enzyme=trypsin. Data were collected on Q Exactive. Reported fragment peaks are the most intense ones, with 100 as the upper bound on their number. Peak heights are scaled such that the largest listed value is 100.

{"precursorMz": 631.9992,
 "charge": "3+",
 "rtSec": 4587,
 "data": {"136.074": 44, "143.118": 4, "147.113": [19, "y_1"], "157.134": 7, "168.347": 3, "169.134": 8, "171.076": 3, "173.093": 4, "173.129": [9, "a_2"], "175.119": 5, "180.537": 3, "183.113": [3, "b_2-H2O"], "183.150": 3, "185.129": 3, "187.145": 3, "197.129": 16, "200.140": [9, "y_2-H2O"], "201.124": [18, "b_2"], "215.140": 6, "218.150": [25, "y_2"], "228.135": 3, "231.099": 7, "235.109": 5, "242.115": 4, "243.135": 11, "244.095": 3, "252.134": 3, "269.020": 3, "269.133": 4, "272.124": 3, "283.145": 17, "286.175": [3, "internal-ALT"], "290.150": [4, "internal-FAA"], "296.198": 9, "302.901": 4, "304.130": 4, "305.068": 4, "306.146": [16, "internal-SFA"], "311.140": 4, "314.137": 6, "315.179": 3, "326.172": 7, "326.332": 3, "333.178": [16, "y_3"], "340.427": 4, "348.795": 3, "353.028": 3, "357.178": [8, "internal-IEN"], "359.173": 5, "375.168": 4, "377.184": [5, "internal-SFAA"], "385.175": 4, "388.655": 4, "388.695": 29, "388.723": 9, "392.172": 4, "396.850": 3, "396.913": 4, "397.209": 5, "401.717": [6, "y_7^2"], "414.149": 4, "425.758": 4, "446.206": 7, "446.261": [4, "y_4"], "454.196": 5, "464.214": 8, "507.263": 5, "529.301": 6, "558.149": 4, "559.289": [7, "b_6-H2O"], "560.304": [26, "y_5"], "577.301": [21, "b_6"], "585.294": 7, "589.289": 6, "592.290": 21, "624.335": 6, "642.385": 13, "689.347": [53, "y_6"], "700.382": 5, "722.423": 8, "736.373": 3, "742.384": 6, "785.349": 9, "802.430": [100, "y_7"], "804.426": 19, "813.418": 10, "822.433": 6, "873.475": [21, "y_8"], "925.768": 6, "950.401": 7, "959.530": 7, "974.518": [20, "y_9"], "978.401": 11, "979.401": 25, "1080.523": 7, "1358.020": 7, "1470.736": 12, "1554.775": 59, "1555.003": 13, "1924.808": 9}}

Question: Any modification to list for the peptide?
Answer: Modifications to report: none.

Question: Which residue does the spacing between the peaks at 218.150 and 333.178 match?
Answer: Taking the difference yields 115.028, in agreement with aspartate (D), residue mass 115.027.

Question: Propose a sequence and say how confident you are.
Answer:
1. ISSFAALTETAIENLDAK	99%

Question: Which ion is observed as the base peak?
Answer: m/z 802.430 = y_7; the last 7 residues (IENLDAK), charge 1+.

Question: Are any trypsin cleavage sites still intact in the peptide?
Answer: Zero.

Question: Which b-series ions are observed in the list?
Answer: b2 and b6.

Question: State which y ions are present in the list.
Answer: y1, y2, y3, y4, y5, y6, y7, y8 and y9.